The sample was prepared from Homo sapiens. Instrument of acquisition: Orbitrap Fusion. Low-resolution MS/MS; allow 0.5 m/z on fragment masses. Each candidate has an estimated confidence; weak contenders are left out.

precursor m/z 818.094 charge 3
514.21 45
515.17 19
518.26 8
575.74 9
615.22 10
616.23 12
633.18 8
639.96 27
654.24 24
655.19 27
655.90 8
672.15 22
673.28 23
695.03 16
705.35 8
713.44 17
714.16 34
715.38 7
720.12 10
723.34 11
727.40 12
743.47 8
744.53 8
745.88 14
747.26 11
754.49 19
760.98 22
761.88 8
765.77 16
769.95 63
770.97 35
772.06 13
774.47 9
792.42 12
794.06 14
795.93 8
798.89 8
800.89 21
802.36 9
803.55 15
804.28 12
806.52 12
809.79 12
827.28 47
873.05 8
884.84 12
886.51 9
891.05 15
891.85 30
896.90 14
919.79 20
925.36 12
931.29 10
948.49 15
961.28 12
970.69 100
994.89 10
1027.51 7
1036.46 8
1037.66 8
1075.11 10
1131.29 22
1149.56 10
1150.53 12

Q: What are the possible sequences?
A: (+229.16)-LNS(+79.97)NNALIEFLLEGTPEIR
How sure: firm

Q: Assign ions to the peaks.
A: 514.21 (y4), 515.17 (y4 iso1), 615.22 (y5), 639.96 (b9++), 713.44 (b10++), 754.49 (b5-H3PO4), 765.77 (y13++), 769.95 (b11++), 800.89 (y14++), 891.05 (b13++), 919.79 (b14++), 1027.51 (y9), 1036.46 (b7), 1149.56 (b8)

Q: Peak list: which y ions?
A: y4, y5, y9, y13 and y14.

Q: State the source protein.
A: Conserved oligomeric Golgi complex subunit 3 (COG3, Q96JB2), residues 661 to 679.

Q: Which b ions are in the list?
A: b7, b8, b9, b10, b11, b13 and b14.

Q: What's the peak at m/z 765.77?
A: That's y13++ at m/z 765.77, in other words the last 13 residues (LIEFLLEGTPEIR), charge 2+.